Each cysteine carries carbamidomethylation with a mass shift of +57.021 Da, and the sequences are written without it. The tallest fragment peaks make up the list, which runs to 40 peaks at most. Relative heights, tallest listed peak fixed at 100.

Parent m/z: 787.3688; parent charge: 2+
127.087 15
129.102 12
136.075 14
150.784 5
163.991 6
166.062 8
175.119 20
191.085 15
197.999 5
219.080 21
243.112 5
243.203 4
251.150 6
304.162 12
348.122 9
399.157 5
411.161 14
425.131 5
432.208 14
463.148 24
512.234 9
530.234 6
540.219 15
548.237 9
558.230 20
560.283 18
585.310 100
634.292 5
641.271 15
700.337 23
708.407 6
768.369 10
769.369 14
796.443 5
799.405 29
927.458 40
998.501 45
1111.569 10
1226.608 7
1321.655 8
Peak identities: y1 (175.119), a2 (191.085), b2 (219.080), b3 (348.122), b4 (463.148), b5-64 (512.234), b5-18 (558.230), y6 (585.310), y7 (700.337), y8 (799.405), y9 (927.458), y10 (998.501), y11 (1111.569), y12 (1226.608)
Match: M(ox)AEDLAQVDPANAGR, probability 0.99
Molecular formula: C63H104N20O25S | Calculated monoisotopic mass: 1572.7202 Da | Intensity explained: 61% | Backbone bonds with an ion: 9 of 14 | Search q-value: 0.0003

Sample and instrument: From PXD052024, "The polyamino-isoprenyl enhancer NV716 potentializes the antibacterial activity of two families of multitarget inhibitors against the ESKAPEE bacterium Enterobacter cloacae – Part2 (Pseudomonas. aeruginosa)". Biological source: Pseudomonas aeruginosa BWHPSA046. Enzyme: trypsin. Spectra from Q Exactive Plus. These are deconvoluted peaks, so an ion of higher charge, the precursor included, can appear at its 1+ m/z.